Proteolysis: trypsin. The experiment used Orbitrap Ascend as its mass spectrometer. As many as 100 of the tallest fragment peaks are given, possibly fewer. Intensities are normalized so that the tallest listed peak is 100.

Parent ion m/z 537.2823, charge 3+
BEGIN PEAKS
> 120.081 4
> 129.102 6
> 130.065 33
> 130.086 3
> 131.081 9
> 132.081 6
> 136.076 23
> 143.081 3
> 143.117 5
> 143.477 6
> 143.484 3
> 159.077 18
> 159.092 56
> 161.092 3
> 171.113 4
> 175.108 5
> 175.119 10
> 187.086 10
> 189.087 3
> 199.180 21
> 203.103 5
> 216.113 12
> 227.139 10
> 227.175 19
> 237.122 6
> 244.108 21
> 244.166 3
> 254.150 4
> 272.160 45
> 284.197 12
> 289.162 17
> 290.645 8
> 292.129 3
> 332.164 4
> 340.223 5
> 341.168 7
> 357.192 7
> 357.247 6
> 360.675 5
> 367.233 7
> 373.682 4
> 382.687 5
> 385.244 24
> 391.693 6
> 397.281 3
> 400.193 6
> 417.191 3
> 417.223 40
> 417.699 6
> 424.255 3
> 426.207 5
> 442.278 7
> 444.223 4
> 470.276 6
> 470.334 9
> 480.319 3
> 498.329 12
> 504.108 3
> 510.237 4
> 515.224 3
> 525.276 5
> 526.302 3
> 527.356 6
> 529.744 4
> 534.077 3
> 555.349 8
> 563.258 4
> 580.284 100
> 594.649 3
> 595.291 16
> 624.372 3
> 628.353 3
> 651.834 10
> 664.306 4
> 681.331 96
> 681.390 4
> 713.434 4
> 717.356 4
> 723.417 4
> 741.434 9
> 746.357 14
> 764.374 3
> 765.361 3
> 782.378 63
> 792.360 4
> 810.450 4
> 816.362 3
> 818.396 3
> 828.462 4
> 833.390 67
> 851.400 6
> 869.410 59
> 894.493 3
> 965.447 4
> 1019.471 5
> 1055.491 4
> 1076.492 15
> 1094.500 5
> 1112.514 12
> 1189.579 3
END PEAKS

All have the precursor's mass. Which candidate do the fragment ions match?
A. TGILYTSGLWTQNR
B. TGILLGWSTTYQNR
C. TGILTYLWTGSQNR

Answer: B

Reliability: secure, 99%
Peak identities:
* 175.119 = y1
* 289.162 = y2
* 417.223 = y3
* 580.284 = y4
* 290.645 = y4(2+)
* 681.331 = y5
* 341.168 = y5(2+)
* 782.378 = y6
* 391.693 = y6(2+)
* 869.410 = y7
* 1055.491 = y8
* 1112.514 = y9
* 159.077 = b2
* 272.160 = b3
* 385.244 = b4
* 498.329 = b5
* 555.349 = b6
* 741.434 = b7
* 828.462 = b8
* 400.193 = y3-NH3
* 563.258 = y4-NH3
* 664.306 = y5-NH3
* 332.164 = y5-H2O(2+)
* 764.374 = y6-H2O
* 382.687 = y6-H2O(2+)
* 851.400 = y7-H2O
* 426.207 = y7-H2O(2+)
* 1094.500 = y9-H2O
* 254.150 = b3-H2O
* 367.233 = b4-H2O
* 480.319 = b5-H2O
* 723.417 = b7-H2O
* 810.450 = b8-H2O
* 131.081 = a2
* 244.166 = a3
* 357.247 = a4
* 470.334 = a5
* 527.356 = a6
* 713.434 = a7
* 143.117 = int(GI-CO)
* 161.092 = int(ST-CO)
* 171.113 = int(GI)
* 175.108 = int(TT-CO)
* 189.087 = int(ST)
* 199.180 = int(IL-CO)
* 203.103 = int(TT)
* 216.113 = int(GW-CO)
* 227.175 = int(IL)
* 244.108 = int(GW)
* 284.197 = int(GIL)
* 292.129 = int(YQ)
* 357.192 = int(LGW)
* 397.281 = int(GILL)
* 444.223 = int(LGWS)
* 470.276 = int(LLGW)
* 136.076 = immonium Y
* 159.092 = immonium W